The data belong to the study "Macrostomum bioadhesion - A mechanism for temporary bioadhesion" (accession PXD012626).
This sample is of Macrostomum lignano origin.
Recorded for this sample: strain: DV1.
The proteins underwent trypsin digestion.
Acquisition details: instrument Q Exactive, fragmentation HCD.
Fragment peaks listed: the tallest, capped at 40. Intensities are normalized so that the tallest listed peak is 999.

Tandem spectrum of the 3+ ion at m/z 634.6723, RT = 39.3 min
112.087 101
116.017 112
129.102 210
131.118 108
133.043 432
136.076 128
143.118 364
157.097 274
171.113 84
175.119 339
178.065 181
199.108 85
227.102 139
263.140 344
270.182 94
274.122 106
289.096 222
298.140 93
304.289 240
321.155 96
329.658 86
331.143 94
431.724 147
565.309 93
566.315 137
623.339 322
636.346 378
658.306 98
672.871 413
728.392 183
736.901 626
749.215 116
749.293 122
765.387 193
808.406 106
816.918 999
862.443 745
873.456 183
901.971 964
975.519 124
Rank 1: VGLC(cam)QVNRLPEALNYR, 0.99
PTMs: carbamidomethylation on C4
Formula: C82H136N26O24S
Monoisotopic mass: 1900.9942 Da
Precursor mass error: +0.5 ppm
Intensity explained: 86%
Bonds covered: 13 of 15
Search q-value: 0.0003
Explained peaks:
175.12: y1
565.31: y4
636.35: y5
765.39: y6
862.44: y7
431.72: y7^2
975.52: y8
566.32: y9^2
623.34: y10^2
672.87: y11^2
736.90: y12^2
816.92: y13^2
873.46: y14^2
901.97: y15^2
157.10: b2
270.18: b3
321.16: y2-NH3
728.39: y12-NH3^2
808.41: y13-NH3^2
129.10: a2
143.12: int. GL-CO
171.11: int. GL
199.11: int. PE-CO
227.10: int. PE
274.12: int. LC(cam)
289.10: int. C(cam)Q
298.14: int. PEA
331.14: int. GLC(cam)
112.09: imm R-NH3
133.04: imm C(cam)
136.08: imm Y